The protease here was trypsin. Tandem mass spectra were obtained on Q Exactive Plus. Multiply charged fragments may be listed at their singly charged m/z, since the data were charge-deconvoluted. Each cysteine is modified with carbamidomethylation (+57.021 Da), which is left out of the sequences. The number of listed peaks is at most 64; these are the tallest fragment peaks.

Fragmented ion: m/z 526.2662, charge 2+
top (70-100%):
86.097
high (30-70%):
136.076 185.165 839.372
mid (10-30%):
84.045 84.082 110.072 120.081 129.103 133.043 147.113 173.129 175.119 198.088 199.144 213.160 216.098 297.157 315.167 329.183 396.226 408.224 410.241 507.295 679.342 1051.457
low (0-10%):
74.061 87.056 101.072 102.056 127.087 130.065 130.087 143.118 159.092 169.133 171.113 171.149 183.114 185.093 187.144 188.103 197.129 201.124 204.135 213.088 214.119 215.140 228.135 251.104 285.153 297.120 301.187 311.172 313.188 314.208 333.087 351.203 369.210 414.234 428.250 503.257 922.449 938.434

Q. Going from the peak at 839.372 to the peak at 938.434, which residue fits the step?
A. The gap equals 99.062 and corresponds to valine (V), which has a residue mass of 99.068.

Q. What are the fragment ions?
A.
147.113: y1
204.135: y2
351.203: y3
408.224: y4
507.295: y5
679.342: y7
839.372: y8
938.434: y9
213.160: b2
129.103: y1-H2O
130.087: y1-NH3
185.165: a2
333.087: int. CGD
84.082: imm K-NH3
86.097: imm L/I
120.081: imm F
133.043: imm C(cam)

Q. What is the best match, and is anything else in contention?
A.
  LVCGDVGFGK | almost certain